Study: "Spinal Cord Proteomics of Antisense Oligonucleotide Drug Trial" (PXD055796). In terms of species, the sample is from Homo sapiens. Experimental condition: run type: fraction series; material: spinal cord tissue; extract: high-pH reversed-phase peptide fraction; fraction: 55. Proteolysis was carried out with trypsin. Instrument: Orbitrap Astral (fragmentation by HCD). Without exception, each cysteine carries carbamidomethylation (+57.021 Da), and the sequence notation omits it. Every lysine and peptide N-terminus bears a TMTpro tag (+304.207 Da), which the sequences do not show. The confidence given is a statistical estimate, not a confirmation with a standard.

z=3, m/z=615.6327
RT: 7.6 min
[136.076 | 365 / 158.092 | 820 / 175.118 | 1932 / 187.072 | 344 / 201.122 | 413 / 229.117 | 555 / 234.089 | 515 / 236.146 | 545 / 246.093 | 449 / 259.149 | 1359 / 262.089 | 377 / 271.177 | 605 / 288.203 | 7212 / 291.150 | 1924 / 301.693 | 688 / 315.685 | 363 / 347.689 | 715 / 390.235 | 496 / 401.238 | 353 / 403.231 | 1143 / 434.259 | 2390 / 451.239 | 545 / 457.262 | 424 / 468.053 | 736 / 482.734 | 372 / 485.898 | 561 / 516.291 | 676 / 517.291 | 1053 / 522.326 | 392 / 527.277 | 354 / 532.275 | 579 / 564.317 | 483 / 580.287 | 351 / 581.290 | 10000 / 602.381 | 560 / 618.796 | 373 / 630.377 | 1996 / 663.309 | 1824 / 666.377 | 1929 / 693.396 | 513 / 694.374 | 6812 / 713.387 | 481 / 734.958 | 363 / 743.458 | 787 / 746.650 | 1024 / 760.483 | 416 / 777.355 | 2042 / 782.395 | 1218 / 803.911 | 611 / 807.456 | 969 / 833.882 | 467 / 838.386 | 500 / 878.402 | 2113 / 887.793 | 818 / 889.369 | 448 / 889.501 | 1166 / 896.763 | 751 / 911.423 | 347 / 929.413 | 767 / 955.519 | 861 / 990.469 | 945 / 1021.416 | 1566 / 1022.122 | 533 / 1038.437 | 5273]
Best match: EM[+15.9949]LICTNMEDLR 99%
Formula: C69[13C]7H130N18[15N]2O26S3
Precursor mass error: -2.2 ppm
Intensity explained: 66%
Bond coverage: 11 of 11
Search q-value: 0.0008
Protein match: Septin-10 (SEPTIN10, Q9P0V9)
Residues: 300-311
Protein's organism: Homo sapiens
What each peak is: 158.092 y1-NH3, 175.118 y1, 201.122 internal DL-CO, 229.117 internal DL, 271.177 y2-NH3, 288.203 y2, 403.231 y3, 434.259 b1, 517.291 b2-CH4SO, 532.275 y4, 581.290 b2, 630.377 b3-CH4SO, 663.309 y5, 666.377 a3, 694.374 b3, 743.458 b4-CH4SO, 777.355 y6, 807.456 b4, 878.402 y7, 1021.416 y8-NH3, 1038.437 y8